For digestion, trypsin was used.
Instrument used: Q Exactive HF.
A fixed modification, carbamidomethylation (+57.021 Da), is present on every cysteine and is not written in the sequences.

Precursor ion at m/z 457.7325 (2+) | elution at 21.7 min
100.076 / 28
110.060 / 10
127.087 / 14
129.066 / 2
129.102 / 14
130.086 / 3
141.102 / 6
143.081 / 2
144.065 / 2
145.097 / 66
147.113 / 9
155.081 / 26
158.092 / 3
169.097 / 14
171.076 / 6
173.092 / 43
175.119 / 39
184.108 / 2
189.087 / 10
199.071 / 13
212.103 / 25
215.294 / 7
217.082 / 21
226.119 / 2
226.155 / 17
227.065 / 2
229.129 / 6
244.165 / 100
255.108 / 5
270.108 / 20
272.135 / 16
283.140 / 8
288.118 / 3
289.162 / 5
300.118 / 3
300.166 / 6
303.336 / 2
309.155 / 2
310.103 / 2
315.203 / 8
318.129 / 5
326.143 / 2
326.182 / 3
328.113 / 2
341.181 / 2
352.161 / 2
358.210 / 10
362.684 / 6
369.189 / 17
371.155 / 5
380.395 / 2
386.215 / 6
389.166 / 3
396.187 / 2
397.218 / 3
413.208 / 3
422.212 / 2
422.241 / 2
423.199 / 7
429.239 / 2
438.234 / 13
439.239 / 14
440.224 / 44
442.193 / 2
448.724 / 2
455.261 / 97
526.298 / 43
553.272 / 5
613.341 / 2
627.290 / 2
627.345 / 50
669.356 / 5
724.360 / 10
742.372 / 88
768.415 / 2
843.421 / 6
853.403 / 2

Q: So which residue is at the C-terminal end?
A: Lysine, written K.

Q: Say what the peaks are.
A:
129.10  y1-H2O
130.09  y1-NH3
141.10  int AP-CO
145.10  a2
147.11  y1
155.08  b2-H2O
169.10  int AP
173.09  b2
184.11  int PN-CO
189.09  int TD-CO
199.07  int TD-H2O
212.10  int PN
217.08  int TD
226.16  y2-H2O
244.17  y2
270.11  b3-H2O
283.14  int APN
288.12  b3
300.12  int TDT-H2O
309.16  int PNP
318.13  int TDT
341.18  y3-NH3
358.21  y3
362.68  y7-H2O(2+)
371.16  b4-H2O
389.17  b4
413.21  y8-H2O(2+)
422.21  y8(2+)
438.23  y4-NH3
442.19  b5-H2O
448.72  parent-H2O(2+)
455.26  y4
526.30  y5
627.35  y6
724.36  y7-H2O
742.37  y7
843.42  y8

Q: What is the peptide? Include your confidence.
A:
1) ATDTAPNPK	99%

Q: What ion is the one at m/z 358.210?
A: The signal at m/z 358.210 corresponds to y3, namely the last 3 residues (NPK), charge 1+.

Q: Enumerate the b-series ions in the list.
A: b2, b3 and b4.

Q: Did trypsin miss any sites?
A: No missed cleavages.

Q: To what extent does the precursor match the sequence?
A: We calculate m/z 457.7325, so the error is -0.1 ppm.